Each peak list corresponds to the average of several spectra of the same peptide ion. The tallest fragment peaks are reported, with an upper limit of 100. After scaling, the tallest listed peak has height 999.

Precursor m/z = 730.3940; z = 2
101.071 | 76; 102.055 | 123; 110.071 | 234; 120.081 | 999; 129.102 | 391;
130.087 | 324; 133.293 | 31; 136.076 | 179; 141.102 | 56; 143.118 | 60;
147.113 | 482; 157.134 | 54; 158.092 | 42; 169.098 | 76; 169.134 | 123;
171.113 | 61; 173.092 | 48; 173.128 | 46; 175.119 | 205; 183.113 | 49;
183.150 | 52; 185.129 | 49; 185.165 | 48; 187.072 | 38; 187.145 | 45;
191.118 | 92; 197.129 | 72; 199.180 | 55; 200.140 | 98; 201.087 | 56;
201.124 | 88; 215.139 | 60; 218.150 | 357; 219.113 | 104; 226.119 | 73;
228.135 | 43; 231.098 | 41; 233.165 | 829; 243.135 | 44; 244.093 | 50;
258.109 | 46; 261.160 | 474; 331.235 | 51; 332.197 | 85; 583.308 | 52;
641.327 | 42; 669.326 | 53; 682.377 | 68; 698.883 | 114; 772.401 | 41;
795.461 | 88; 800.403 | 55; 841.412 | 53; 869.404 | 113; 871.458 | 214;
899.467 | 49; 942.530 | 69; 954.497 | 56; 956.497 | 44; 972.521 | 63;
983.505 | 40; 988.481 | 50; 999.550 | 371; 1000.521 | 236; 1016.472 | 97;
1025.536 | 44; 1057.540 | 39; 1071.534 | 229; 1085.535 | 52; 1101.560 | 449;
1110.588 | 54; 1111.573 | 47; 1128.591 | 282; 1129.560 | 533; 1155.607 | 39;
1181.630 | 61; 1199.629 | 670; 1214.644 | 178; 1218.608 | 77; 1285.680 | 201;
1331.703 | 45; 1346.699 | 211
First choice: LFAEGFLVTEIAK with a sodium ion in place of a proton (+21.982 Da); the site is not settled
Confidence in the match: high
From protein: Transcriptional regulatory protein RcsB (rcsB, P0DMC7)
Residues: 161-173
Explained peaks:
mz,ion
147.11,y(1)
218.15,y(2)
331.24,y(3)
583.31,y(5)
682.38,y(6)
795.46,y(7)
942.53,y(8)
999.55,y(9)
1128.59,y(10)
1199.63,y(11)
1346.70,y(12)
261.16,b(2)
332.20,b(3)
1129.56,b(10)
129.10,y(1)-18
130.09,y(1)-17
200.14,y(2)-18
201.12,y(2)-17
1110.59,y(10)-18
1181.63,y(11)-18
233.17,a(2)
1101.56,a(10)
157.13,internal-IA-28
173.09,internal-AE-28
185.13,internal-IA
187.07,internal-EG
191.12,internal-FA-28
201.09,internal-AE
219.11,internal-FA
258.11,internal-AEG
102.06,Imm-E
120.08,Imm-F
1111.57,y(10)-18 isotope

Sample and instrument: The sample under study is from Escherichia coli. Method used for fragmentation: HCD.